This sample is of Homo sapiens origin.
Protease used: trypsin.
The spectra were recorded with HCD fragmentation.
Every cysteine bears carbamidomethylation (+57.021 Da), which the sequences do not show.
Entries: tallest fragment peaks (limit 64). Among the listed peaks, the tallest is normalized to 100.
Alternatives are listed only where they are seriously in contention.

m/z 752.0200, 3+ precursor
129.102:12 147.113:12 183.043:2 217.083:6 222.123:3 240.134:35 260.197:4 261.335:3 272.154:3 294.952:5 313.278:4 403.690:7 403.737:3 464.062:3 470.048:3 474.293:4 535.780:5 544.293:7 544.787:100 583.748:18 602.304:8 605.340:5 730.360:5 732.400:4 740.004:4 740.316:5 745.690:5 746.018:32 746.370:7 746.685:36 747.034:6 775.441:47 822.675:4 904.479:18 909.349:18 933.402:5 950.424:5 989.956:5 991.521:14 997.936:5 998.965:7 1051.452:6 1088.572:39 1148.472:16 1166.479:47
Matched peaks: 129.102 [y1-H2O], 147.113 [y1], 217.083 [internal DT], 240.134 [b2-H2O], 260.197 [y2], 474.293 [y4], 535.780 [y10-H2O 2+], 544.787 [y10 2+], 583.748 [b10 2+], 602.304 [y11 2+], 605.340 [y5], 740.316 [b13 2+], 746.018 [p-H2O 3+], 775.441 [y7], 904.479 [y8], 933.402 [b8-NH3], 950.424 [b8], 989.956 [y18-H2O 2+], 991.521 [y9], 997.936 [b18 2+], 998.965 [y18 2+], 1051.452 [b9], 1088.572 [y10], 1148.472 [b10-H2O], 1166.479 [b10]
Proposed peptide: EKPSYDTETDPSEGLMN(deam)VLK
Match probability: 99%
Mods: deamidation on N17 | Formula: C96H152N22O38S | Monoisotopic mass: 2253.0359 Da | Explained intensity: 78% | Source protein: Calcyclin-binding protein (CACYBP, Q9HB71) | Protein's organism: Homo sapiens | Neutral mass: 2253.038 Da | Residues whose order the peaks leave open: E1-K2, P3-E8, G14-L15, N17-V18